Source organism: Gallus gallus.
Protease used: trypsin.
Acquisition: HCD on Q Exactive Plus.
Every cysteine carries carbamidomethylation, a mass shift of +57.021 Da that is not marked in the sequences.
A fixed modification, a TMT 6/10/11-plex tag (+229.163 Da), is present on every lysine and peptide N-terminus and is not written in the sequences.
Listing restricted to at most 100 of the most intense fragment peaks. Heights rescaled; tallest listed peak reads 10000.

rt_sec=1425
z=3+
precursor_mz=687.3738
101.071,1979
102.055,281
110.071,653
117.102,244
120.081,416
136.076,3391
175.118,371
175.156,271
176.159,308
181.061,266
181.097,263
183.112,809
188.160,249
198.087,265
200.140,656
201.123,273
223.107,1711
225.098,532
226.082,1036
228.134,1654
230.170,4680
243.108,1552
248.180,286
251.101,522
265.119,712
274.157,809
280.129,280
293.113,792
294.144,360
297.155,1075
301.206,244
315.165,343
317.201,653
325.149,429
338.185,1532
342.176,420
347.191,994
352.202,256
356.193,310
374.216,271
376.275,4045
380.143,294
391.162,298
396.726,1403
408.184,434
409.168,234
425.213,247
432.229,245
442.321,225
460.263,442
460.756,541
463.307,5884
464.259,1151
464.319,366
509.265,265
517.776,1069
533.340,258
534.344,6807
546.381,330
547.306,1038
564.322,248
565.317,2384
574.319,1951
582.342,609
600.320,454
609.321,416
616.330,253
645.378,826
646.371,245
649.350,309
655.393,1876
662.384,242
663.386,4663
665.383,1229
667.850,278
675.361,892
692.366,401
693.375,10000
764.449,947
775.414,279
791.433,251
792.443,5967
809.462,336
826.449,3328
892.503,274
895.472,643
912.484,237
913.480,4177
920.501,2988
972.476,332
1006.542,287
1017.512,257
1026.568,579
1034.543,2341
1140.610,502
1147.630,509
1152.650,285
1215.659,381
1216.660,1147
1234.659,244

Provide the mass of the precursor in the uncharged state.
Result 2059.100 Da; calc: (m/z − 1.00728) × 3.

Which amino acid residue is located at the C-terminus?
K = lysine.

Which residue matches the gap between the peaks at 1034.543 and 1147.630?
Spacing 113.087 -> leucine or isoleucine (L/I), residue mass 113.084.

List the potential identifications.
1. SFTQVQNLSYEASK - near certain, 99%

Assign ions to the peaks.
m/z 101.071: immonium Q
m/z 102.055: immonium E
m/z 120.081: immonium F
m/z 136.076: immonium Y
m/z 183.112: int(LS-H2O)
m/z 200.140: int(QV-CO)
m/z 201.123: int(LS)
m/z 223.107: int(SY-CO)
m/z 228.134: int(QV)
m/z 230.170: tag ion
m/z 243.108: int(QN)
m/z 251.101: int(SY)
m/z 265.119: int(YE-CO)
m/z 293.113: int(YE)
m/z 297.155: int(NLS-H2O)
m/z 315.165: int(NLS)
m/z 317.201: b1
m/z 342.176: int(VQN)
m/z 356.193: int(QVQ)
m/z 376.275: y1
m/z 380.143: int(SYE)
m/z 463.307: y2
m/z 534.344: y3
m/z 547.306: b3-H2O
m/z 565.317: b3
m/z 645.378: y4-H2O
m/z 663.386: y4
m/z 665.383: a4
m/z 675.361: b4-H2O
m/z 693.375: b4
m/z 764.449: a5
m/z 775.414: b5-NH3
m/z 792.443: b5
m/z 826.449: y5
m/z 892.503: a6
m/z 895.472: y6-H2O
m/z 913.480: y6
m/z 920.501: b6
m/z 1017.512: b7-NH3
m/z 1026.568: y7
m/z 1034.543: b7
m/z 1140.610: y8
m/z 1147.630: b8
m/z 1216.660: b9-H2O
m/z 1234.659: b9

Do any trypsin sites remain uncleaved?
No site was missed.

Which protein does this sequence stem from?
HAUS augmin like complex subunit 8 (HAUS8, A0A8V1A8A4), residues 334 to 347.